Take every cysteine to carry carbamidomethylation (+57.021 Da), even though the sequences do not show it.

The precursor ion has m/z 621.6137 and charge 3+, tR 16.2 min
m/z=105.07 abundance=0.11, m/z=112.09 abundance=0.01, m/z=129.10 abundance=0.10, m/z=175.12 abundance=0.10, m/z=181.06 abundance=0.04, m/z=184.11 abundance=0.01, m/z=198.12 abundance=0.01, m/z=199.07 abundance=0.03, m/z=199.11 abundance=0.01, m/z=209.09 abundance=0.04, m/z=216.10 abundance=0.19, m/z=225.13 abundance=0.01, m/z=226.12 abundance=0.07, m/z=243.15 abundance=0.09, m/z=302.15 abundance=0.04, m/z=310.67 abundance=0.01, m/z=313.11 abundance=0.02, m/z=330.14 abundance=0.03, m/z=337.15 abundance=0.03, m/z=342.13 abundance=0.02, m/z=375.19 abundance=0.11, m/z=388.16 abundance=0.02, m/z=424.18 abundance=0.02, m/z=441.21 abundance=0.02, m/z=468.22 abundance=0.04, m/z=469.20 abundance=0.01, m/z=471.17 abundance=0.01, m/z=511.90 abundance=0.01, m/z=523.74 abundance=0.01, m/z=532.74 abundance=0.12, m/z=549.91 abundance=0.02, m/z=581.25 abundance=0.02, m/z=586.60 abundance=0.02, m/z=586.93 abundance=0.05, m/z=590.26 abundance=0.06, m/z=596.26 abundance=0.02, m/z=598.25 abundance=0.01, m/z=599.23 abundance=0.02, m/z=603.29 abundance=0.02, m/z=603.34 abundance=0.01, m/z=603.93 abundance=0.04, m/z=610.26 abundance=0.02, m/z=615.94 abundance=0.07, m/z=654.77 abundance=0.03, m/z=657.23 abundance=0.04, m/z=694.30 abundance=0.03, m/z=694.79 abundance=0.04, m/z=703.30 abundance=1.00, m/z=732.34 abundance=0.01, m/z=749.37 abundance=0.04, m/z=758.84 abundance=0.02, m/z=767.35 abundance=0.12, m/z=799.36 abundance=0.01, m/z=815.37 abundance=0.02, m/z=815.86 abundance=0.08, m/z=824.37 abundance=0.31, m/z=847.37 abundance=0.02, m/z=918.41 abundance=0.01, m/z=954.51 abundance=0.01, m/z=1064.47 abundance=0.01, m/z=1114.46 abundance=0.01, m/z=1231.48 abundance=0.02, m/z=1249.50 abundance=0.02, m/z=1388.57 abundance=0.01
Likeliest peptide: SQNKPEDEADEW[Dioxidation]ARR
Confidence: good, 85%
Alternative assignments: none of these (speculative, 15%)
Mods: dioxidation on W12 | Chemical formula: C75H115N25O31 | Calculated monoisotopic mass: 1861.8191 Da | Error: +0.1 ppm | Backbone bonds with an ion: 10 of 14 | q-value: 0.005
Peak assignments: {"175.12": "y1 +R", "310.67": "y4²⁺ +W[Dioxidation]AR", "749.37": "y5 +E", "375.19": "y5²⁺", "468.22": "y7²⁺ +AD", "1064.47": "y8 +E", "532.74": "y8²⁺", "590.26": "y9²⁺ +D", "654.77": "y10²⁺ +E", "703.30": "y11²⁺ +P", "767.35": "y12²⁺ +K", "511.90": "y12³⁺", "824.37": "y13²⁺ +N", "549.91": "y13³⁺", "216.10": "b2 +SQ", "330.14": "b3 +N", "799.36": "b7", "1114.46": "b10 +EAD", "302.15": "y4-NH3²⁺", "732.34": "y5-NH3", "847.37": "y6-NH3", "424.18": "y6-NH3²⁺", "918.41": "y7-NH3", "523.74": "y8-H2O²⁺", "581.25": "y9-H2O²⁺", "1388.57": "y11-NH3", "694.30": "y11-H2O²⁺", "694.79": "y11-NH3²⁺", "758.84": "y12-NH3²⁺", "815.37": "y13-H2O²⁺", "815.86": "y13-NH3²⁺", "199.07": "b2-NH3", "313.11": "b3-NH3", "441.21": "b4-NH3", "615.94": "precursor-NH3³⁺", "243.15": "int. NK", "342.13": "int. PED", "471.17": "int. PEDE", "657.23": "int. PEDEAD", "112.09": "Imm-R-NH3"}

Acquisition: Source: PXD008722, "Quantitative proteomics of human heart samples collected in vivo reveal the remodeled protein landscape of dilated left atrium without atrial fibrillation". The sample under study is from Homo sapiens. Peptides were generated by digestion with trypsin. Acquisition details: instrument Q Exactive, fragmentation HCD.